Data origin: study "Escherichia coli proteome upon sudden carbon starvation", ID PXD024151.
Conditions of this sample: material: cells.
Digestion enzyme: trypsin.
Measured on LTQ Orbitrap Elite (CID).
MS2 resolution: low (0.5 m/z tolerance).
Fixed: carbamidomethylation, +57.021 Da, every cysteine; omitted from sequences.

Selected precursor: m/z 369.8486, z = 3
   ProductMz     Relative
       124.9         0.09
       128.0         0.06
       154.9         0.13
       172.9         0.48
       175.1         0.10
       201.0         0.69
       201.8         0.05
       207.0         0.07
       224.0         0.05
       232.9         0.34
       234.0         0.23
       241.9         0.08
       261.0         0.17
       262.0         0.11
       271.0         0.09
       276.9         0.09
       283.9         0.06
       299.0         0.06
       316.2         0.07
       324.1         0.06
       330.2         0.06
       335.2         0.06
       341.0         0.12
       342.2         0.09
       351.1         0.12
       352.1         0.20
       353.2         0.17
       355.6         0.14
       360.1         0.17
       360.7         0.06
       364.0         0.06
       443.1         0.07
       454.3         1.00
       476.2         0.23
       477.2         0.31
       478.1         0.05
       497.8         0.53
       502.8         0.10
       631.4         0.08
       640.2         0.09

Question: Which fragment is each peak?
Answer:
a2 172.9
y1 175.1
b2 201.0
y5^2 316.2
b6-H2O^2 324.1
b3-H2O 330.2
prec-H2O^3 364.0
y3 443.1
y7^2 454.3
b4 477.2
b4 iso1 478.1
y8^2 497.8
y5 631.4

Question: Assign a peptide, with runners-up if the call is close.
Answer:
1. LSFETSMHR - 99%

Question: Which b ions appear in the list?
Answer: b2 and b4.